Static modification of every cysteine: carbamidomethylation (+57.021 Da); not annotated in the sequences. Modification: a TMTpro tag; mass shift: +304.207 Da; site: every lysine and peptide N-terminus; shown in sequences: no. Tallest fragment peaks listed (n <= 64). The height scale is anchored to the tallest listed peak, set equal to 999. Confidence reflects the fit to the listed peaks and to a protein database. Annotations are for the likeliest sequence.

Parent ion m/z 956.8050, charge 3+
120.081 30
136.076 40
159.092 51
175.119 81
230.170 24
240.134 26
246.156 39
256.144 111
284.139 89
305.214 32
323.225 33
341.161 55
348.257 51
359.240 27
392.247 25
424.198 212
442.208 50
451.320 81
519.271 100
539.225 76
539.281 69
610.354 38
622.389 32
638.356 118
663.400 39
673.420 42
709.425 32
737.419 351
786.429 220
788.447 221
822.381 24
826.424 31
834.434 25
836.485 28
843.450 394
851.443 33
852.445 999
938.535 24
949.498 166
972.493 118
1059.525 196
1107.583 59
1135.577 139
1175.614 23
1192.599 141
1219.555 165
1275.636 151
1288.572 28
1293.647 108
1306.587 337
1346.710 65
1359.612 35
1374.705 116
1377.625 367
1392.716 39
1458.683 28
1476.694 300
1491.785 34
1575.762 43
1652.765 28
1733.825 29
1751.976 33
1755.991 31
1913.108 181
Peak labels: 159.092 = immonium W, 175.119 = y1, 246.156 = y2, 256.144 = internal PW-CO, 284.139 = internal PW, 305.214 = tag ion, 341.161 = internal PWG, 359.240 = y3, 392.247 = b1, 442.208 = internal PWGT, 519.271 = y4, 539.281 = b2, 610.354 = a3, 638.356 = b3, 673.420 = b4-CH4SO, 709.425 = a4, 737.419 = b4, 786.429 = y7, 788.447 = b5-CH4SO, 826.424 = y8-NH3, 834.434 = b5-H2O, 843.450 = y8, 852.445 = b5, 949.498 = b6, 972.493 = y9, 1059.525 = y10, 1107.583 = a7, 1135.577 = b7, 1192.599 = b8, 1219.555 = y11, 1275.636 = b9-H2O, 1288.572 = y12-H2O, 1293.647 = b9, 1306.587 = y12, 1359.612 = y13-H2O, 1374.705 = b10-H2O, 1377.625 = y13, 1392.716 = b10, 1458.683 = y14-H2O, 1476.694 = y14, 1491.785 = b11, 1575.762 = y15, 1733.825 = y17
Matches: {"SM[Oxidation]VVDPWGTVVASCSEGPGLCLAR": 0.99}
Precursor error: -0.3 ppm; Cleavages seen: 21 of 23

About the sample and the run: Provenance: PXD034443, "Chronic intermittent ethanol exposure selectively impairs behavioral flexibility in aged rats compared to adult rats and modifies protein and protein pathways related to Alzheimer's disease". The sample comes from Rattus norvegicus. Recorded for this sample: material: hippocampus; time: aged (70 weeks old at start); tmt mix: ethanol gavage and water gavage rats; fraction: 3. The proteins underwent trypsin digestion. The instrument in this experiment was Q Exactive HF.